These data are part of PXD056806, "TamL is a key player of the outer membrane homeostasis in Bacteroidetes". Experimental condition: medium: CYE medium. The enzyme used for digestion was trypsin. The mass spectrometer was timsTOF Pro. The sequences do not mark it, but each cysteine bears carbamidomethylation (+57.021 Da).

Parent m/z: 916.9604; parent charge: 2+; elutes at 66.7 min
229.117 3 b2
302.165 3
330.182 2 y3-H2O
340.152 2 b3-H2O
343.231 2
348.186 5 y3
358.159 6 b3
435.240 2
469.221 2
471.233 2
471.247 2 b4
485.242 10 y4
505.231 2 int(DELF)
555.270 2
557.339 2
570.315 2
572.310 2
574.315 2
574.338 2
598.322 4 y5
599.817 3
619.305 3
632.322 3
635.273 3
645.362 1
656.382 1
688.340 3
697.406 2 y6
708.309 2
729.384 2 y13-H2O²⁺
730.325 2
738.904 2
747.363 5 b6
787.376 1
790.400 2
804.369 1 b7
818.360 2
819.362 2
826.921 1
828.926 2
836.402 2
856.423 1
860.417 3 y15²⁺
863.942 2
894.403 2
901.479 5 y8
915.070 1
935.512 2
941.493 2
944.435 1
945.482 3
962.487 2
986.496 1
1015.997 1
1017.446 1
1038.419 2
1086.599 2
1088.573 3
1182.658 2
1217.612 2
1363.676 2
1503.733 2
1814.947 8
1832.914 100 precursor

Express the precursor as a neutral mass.
1831.906 Da; that is (m/z − 1.00728) times 2.

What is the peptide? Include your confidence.
IDELFEGQFGVIHSNK
Chance of being right: 0.99

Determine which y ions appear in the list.
y3, y4, y5, y6, y8 and y15.

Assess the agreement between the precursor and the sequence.
The m/z should be 916.9625 in theory, so the error is -2.3 ppm.

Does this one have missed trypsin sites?
Missed sites: 0.